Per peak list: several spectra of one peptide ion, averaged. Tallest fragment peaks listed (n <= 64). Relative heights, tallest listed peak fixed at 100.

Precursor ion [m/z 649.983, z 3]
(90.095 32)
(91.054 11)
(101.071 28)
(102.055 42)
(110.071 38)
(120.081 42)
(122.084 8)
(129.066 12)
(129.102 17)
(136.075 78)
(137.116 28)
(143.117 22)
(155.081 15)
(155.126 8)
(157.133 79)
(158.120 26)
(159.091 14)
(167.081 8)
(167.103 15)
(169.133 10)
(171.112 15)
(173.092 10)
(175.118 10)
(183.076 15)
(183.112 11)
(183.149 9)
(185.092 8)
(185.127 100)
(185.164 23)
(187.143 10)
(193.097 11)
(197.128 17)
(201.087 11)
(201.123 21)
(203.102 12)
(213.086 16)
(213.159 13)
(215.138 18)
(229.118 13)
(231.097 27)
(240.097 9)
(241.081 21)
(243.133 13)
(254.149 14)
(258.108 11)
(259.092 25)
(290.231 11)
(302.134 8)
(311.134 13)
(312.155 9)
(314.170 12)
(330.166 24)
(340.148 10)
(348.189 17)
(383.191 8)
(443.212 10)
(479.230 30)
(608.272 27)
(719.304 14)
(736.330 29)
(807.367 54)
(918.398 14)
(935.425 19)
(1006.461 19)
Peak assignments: b2 = 185.127, a2 = 157.133, imm(Y) = 136.075, y6 = 807.367, imm(E) = 102.055, y3 = 479.230, y5 = 736.330, imm(Q) = 101.071, y4 = 608.272, y8 = 1006.461, y7 = 935.425, y2 = 348.189, y5-NH3 = 719.304, y7-NH3 = 918.398, b3 = 314.170, b4 = 443.212, TEA internal = 302.134
Peptide matches:
1) ALEEVGLTEAQAQEMYR[+10.0083]	99%
Elemental formula: C76[13C]6H132N18[15N]4O30S | Calculated mass: 1946.9283 Da | Share of listed intensity explained: 44% | Protein: Respiratory nitrate reductase 1 beta chain (narH, P11349) | Residues: 429-445

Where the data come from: The origin of the sample is Escherichia coli. Ion dissociation was performed by HCD.